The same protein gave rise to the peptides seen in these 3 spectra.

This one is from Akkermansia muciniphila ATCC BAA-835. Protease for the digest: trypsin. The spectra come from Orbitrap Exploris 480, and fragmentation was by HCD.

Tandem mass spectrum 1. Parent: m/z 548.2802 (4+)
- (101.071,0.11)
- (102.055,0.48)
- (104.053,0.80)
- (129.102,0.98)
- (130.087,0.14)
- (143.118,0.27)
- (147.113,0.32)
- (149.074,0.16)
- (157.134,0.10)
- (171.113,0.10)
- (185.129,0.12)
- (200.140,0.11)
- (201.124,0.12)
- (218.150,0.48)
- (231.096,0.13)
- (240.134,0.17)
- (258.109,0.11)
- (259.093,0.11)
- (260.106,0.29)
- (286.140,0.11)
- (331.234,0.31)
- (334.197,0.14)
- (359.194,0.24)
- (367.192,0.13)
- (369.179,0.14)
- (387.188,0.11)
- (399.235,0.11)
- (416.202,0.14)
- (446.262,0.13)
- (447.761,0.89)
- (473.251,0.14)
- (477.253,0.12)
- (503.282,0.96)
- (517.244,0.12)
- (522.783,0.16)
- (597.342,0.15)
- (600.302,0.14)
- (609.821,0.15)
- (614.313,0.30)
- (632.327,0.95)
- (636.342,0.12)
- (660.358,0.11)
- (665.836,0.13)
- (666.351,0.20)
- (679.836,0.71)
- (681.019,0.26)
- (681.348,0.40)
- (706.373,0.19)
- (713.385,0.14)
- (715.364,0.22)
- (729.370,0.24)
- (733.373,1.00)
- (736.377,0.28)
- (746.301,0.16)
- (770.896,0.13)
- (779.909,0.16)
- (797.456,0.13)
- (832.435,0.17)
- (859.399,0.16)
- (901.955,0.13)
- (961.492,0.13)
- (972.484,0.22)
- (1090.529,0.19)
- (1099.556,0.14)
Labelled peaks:
147.113	y1 +K
218.150	y2 +A
331.234	y3 +I
446.262	y4 +D
503.282	y5 +G
632.327	y6 +E
733.373	y7 +T
367.192	y7 2+
832.435	y8 +V
961.492	y9 +E
1090.529	y10 +E
609.821	y11 2+ +K
666.351	y12 2+ +L
901.955	y17 2+
260.106	b2 +MQ
517.244	b4 +KE
859.399	b8
972.484	b9 +L
679.836	b12 2+ +KEE
729.370	b13 2+ +V
129.102	y1-H2O
130.087	y1-NH3
200.140	y2-H2O
201.124	y2-NH3
614.313	y6-H2O
715.364	y7-H2O
770.896	b14-H2O 2+
143.118	int GL-CO
157.134	int IA-CO
171.113	int GL
185.129	int IA
231.096	int TE
259.093	int EE
286.140	int GDI
369.179	int KEE-H2O
387.188	int KEE
101.071	immonium Q
102.055	immonium E
104.053	immonium M
Proposed peptide: MQKEDGGLLKEEVTEGDIAK [0.99]

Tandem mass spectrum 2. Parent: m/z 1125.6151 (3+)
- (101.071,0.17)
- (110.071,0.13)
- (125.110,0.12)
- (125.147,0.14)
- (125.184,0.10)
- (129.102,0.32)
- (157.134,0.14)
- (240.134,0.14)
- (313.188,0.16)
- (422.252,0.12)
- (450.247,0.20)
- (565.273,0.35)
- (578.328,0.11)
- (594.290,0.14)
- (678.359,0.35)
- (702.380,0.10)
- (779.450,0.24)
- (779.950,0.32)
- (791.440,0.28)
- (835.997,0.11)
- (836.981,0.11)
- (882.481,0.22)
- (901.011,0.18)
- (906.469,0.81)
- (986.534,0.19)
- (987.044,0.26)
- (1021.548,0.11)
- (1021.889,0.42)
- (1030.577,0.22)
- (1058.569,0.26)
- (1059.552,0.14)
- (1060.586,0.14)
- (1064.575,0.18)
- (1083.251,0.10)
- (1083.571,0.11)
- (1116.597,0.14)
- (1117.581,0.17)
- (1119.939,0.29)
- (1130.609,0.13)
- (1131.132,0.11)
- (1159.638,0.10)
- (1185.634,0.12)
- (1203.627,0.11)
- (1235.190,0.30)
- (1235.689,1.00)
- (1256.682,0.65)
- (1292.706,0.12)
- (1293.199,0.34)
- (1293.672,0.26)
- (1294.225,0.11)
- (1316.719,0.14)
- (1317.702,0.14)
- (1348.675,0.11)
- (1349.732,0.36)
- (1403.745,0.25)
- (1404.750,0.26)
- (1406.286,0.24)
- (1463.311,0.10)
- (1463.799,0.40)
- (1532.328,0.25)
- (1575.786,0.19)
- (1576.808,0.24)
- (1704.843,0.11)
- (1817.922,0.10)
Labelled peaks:
1030.577	y9
1159.638	y10 +E
1256.682	y11 +P
1403.745	y12 +F
702.380	y12 2+
1575.786	y14 +GD
1704.843	y15 +E
1817.922	y16 +L
1235.190	y22 2+
1292.706	y23 2+ +D
1463.311	y26 2+ +DLL
313.188	b3 +AIQ
450.247	b4 +H
565.273	b5 +D
678.359	b6 +L
791.440	b7 +L
906.469	b8 +D
1116.597	b10 +PL
1203.627	b11 +S
1316.719	b12 +L
779.450	b14 2+ +KL
835.997	b15 2+ +L
986.534	b18 2+ +EGD
129.102	y1-H2O
1021.548	y18-NH3 2+
1185.634	b11-H2O
1463.799	b27-NH3 2+
157.134	a2
422.252	a4
1119.939	precursor-NH3 3+
101.071	immonium Q
110.071	immonium H
779.950	b14 2+ 13C
987.044	b18 2+ 13C
1293.199	y23 2+ 13C
1404.750	y12 13C
Proposed peptide: AIQHDLLDPLSLKLLEGDFPEGTEIVVREK [0.99]

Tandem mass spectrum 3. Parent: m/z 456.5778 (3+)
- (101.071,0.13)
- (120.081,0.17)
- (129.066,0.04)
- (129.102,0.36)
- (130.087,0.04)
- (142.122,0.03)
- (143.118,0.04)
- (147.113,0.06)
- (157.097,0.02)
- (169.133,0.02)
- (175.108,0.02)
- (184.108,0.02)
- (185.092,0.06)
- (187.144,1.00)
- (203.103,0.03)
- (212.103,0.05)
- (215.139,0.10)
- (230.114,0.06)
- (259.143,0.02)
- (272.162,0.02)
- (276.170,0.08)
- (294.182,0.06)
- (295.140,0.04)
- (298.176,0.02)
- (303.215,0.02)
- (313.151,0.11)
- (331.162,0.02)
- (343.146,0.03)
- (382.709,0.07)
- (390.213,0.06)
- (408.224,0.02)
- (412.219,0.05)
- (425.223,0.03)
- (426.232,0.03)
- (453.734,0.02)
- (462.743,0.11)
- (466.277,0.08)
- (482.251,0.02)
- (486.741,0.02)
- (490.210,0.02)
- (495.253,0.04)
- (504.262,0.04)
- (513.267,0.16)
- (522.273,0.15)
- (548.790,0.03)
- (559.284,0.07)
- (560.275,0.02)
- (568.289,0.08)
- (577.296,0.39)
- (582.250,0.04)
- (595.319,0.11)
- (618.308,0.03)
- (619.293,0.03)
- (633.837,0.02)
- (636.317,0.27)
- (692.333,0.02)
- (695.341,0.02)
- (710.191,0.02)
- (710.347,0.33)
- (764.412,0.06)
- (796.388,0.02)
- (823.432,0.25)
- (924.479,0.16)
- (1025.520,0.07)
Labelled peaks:
147.113	y1 +K
303.215	y2 +R
466.277	y3 +Y
595.319	y4 +E
710.347	y5 +D
823.432	y6 +L
412.219	y6 2+
924.479	y7 +T
462.743	y7 2+
1025.520	y8 +T
513.267	y8 2+
548.790	y9 2+ +A
577.296	y10 2+ +G
633.837	y11 2+ +I
215.139	b2 +TI
272.162	b3 +G
129.102	y1-H2O
130.087	y1-NH3
692.333	y5-H2O
453.734	y7-H2O 2+
504.262	y8-H2O 2+
568.289	y10-H2O 2+
426.232	b5-H2O
187.144	a2
101.071	int GA-CO
129.066	int GA
175.108	int TT-CO
185.092	int TT-H2O
203.103	int TT
212.103	int GAT-H2O
230.114	int GAT
331.162	int GATT
Proposed peptide: TIGATTLDEYRK [0.99]
Probably mixed in: FKNPMFK, 2+, precursor 456.24. Ions: b2 276.170, y2 294.182, b3 390.213, y3 425.223, y4 522.273, b5 618.308, y5 636.317, y6 764.412

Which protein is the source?
Chaperone protein ClpB (clpB, B2UQD4).

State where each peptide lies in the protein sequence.
TIGATTLDEYRK (309-320), MQKEDGGLLKEEVTEGDIAK (522-541), AIQHDLLDPLSLKLLEGDFPEGTEIVVREK (820-849).

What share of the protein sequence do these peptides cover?
7%, that is 62 of 860 residues.